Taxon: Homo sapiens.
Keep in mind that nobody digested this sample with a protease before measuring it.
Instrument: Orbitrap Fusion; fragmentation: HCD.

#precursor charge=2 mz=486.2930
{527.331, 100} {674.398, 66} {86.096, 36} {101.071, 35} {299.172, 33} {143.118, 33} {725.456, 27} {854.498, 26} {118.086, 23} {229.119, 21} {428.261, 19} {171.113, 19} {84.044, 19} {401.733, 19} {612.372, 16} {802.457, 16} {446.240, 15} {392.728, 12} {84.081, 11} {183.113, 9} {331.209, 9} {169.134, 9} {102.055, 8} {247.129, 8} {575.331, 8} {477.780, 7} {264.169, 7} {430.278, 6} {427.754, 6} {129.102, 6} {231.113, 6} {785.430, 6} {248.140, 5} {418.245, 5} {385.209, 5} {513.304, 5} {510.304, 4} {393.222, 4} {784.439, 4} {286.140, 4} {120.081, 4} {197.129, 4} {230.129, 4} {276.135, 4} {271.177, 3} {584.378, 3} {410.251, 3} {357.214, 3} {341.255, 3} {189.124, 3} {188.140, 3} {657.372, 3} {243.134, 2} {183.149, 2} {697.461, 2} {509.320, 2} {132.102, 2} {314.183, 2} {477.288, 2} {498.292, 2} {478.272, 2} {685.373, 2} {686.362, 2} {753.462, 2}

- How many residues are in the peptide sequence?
  Residues: 9.

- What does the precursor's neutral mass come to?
  Subtract 1.00728 from the m/z and multiply the result by 2: 970.571 Da.

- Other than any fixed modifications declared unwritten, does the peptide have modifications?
  No reportable modification.

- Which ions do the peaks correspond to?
  84.044,immonium E-H2O
84.081,immonium K-NH3
86.096,immonium L/I
102.055,immonium E
118.086,y1
229.119,y2-H2O
247.129,y2
286.140,internal-LGD
341.255,b3
385.209,internal-VLGD
427.754,b8^2
477.288,prec-H2O^2
477.780,prec-NH3^2
513.304,b5
584.378,a6
612.372,b6
697.461,a7
725.456,b7
854.498,b8

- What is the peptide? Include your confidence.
  KVLGDVIEV
Confidence in the match: near certain, 98%
Probable co-eluting peptide: GLQFPVGRV (2+, m/z 486.79): b2 171.113, b3 299.172, y3 331.209, y4 430.278, b4 446.240, y5 527.331, y6 674.398, y7 802.457